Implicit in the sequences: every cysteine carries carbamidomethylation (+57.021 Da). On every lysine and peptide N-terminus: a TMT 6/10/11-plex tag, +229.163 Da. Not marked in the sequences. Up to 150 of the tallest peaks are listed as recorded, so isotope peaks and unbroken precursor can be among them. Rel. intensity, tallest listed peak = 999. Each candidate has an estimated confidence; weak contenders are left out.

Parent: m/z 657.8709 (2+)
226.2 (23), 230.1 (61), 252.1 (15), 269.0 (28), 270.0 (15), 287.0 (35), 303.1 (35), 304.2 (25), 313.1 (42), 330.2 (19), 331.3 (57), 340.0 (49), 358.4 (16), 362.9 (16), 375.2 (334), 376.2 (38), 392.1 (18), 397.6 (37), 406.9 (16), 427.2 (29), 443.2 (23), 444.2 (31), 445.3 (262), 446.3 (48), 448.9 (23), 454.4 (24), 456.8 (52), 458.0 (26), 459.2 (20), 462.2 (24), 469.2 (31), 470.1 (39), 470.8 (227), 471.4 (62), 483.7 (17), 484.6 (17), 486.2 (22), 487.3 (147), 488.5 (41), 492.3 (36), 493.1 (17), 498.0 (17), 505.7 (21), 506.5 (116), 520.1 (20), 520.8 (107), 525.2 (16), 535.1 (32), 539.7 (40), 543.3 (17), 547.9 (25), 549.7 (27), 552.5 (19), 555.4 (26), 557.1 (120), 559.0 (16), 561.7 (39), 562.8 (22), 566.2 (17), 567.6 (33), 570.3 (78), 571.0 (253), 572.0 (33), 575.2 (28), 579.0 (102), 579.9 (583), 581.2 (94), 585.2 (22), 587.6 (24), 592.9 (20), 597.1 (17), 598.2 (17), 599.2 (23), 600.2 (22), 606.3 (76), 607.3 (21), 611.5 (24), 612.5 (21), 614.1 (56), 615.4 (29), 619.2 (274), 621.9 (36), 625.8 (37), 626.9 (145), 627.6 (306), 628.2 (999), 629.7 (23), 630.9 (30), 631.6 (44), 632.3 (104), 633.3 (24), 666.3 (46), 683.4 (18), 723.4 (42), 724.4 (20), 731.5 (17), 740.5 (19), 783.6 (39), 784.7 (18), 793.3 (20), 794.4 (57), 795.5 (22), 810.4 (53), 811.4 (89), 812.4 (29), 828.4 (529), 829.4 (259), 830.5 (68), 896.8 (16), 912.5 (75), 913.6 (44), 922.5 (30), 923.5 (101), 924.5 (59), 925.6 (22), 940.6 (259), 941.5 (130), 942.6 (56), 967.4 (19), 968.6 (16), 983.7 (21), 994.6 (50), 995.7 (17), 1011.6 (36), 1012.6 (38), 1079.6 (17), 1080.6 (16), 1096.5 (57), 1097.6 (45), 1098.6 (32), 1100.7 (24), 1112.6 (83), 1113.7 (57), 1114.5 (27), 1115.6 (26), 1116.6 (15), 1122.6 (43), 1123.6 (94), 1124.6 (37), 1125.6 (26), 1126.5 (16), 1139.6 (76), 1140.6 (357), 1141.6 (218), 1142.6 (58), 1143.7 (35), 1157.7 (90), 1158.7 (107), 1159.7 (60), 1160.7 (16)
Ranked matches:
1. TRPVGAEAER: 99%
Modified residues: only the fixed ones
Molecular formula: C52[13C]4H96N17[15N]O18
Calculated monoisotopic mass: 1313.7255 Da
Error: +1.4 ppm
Explained intensity: 39%
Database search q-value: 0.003
Stretches of unproven order: T1-R2, P3-V4
Fragment assignments: y3 (375.2), y5 (575.2), y6 (632.3), y8 (828.4), b2 (487.3), b6 (811.4), b7 (940.6), b7++ (470.8), b8 (1011.6), b8++ (506.5), b9 (1140.6), b9++ (571.0), y4-H2O (486.2), y8-H2O (810.4), b2-H2O (469.2), b4-NH3 (666.3), b5-NH3 (723.4), b6-NH3 (794.4), b7-H2O (922.5), b7-NH3 (923.5), b8-NH3 (994.6), b9-H2O (1122.6), b9-NH3 (1123.6), a1 (303.1), a9 (1112.6), y3 isotope (376.2), b2 isotope (488.5), y6 isotope (633.3), b5-NH3 isotope (724.4), b6-NH3 isotope (795.5), b6 isotope (812.4), y8 isotope (829.4), b7-NH3 isotope (924.5), b7 isotope (941.5), b8-NH3 isotope (995.7), b9-NH3 isotope (1124.6), b9 isotope (1141.6)

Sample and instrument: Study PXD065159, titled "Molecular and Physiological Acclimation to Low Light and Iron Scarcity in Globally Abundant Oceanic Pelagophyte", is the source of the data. The analysed material came from Pelagomonas calceolata. Enzymatic digestion was performed using trypsin. Mass spectrometer LTQ Orbitrap Velos, fragmentation CID. MS2 resolution: low (0.5 m/z tolerance).